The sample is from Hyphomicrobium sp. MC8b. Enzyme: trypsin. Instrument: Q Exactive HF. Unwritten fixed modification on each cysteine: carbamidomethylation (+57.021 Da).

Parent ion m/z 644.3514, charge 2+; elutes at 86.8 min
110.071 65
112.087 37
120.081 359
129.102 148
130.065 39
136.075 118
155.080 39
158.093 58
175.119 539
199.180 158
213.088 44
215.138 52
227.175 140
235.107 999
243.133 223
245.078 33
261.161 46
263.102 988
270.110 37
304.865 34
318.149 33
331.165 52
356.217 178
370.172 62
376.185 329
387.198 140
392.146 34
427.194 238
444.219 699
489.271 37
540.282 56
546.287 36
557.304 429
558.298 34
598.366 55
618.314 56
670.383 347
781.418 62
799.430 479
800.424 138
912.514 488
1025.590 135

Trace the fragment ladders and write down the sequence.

Taking the precursor at m/z 644.3514 with its charge of 2+, we get a neutral mass of 1286.688 Da.

Reading from the C-terminal end, the y series starts at water plus a proton (19.018):
y1 175.119: +156.101 = R
y3 387.198: +212.079 = a gap that may be D + P (this step gives no order)
y4 444.219: +57.021 = G
y5 557.304: +113.085 = L/I
y6 670.383: +113.079 = L/I
y7 799.430: +129.047 = E
y8 912.514: +113.084 = L/I
y9 1025.590: +113.076 = L/I
Going from the last y ion to the whole peptide (MH+): 262.11 = a gap that may be D + F (this step gives no order)

Series: b; read from: N-terminus; start: a proton (1.007):
b2 263.102: +262.095 = a gap that may be D + F, or M + M (this step gives no order)
b3 376.185: +113.083 = L/I
b4 489.271: +113.086 = L/I
b5 618.314: +129.043 = E

So far the sequence reads (262.095 Da)LLELLG(212.079 Da)R, with masses in place of the unread parts. L is written for L/I.

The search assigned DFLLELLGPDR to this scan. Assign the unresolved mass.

The gap of 262.095 is DF, calculated 262.095.
The gap of 212.079 is PD, calculated 212.080.
Peptide mass: 1286.687 Da (calculated).

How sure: 99%
Interpreted peaks:
* 175.119 = y1 +R
* 387.198 = y3 +PD
* 444.219 = y4 +G
* 557.304 = y5 +L
* 670.383 = y6 +L
* 799.430 = y7 +E
* 912.514 = y8 +L
* 1025.590 = y9 +L
* 263.102 = b2 +DF
* 376.185 = b3 +L
* 489.271 = b4 +L
* 618.314 = b5 +E
* 158.093 = y1-NH3
* 370.172 = y3-NH3
* 427.194 = y4-NH3
* 540.282 = y5-NH3
* 781.418 = y7-H2O
* 235.107 = a2
* 155.080 = internal GP
* 199.180 = internal LL-CO
* 213.088 = internal PD
* 215.138 = internal LE-CO
* 227.175 = internal LL
* 243.133 = internal LE
* 261.161 = internal FL
* 270.110 = internal GPD
* 356.217 = internal LLE
* 112.087 = immonium R-NH3
* 120.081 = immonium F